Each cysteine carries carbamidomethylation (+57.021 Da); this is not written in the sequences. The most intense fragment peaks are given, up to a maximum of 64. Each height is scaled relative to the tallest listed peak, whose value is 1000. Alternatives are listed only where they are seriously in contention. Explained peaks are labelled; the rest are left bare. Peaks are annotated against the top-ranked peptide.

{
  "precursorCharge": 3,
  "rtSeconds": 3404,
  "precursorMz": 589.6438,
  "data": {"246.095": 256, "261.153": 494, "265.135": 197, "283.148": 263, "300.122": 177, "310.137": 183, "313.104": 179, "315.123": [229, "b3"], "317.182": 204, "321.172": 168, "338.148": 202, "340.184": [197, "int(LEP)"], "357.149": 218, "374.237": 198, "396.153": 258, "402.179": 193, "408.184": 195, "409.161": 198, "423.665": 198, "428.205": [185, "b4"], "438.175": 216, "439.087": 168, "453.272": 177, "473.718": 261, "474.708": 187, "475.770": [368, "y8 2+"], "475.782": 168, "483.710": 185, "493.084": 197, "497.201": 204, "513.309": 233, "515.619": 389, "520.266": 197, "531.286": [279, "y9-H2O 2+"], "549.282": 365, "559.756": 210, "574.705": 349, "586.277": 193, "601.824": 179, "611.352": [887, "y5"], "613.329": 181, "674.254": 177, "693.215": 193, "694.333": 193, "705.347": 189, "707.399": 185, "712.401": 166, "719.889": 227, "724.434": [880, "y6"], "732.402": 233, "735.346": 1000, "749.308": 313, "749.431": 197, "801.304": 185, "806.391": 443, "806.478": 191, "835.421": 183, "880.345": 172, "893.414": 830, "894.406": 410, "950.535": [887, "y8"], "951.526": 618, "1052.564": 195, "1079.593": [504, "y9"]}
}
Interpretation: GEQLFLEPELVISHR (90%)
Mods: none | Elemental formula: C80H127N21O24 | Monoisotopic mass: 1765.9363 Da | Mass error: -15.1 ppm | Cleavages seen: 6 of 14 | Precursor neutral mass: 1765.910 Da | Stretches of unproven order: G1-Q3, F5-L6, P8-E9, V11-R15

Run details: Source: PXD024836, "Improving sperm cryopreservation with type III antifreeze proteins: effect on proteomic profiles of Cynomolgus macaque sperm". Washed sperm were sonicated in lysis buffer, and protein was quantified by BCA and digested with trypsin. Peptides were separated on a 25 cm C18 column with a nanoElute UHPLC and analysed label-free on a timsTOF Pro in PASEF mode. Experimental condition: organism: Macaca fascicularis; material: sperm. Digestion of the proteins employed trypsin. Recorded on timsTOF Pro.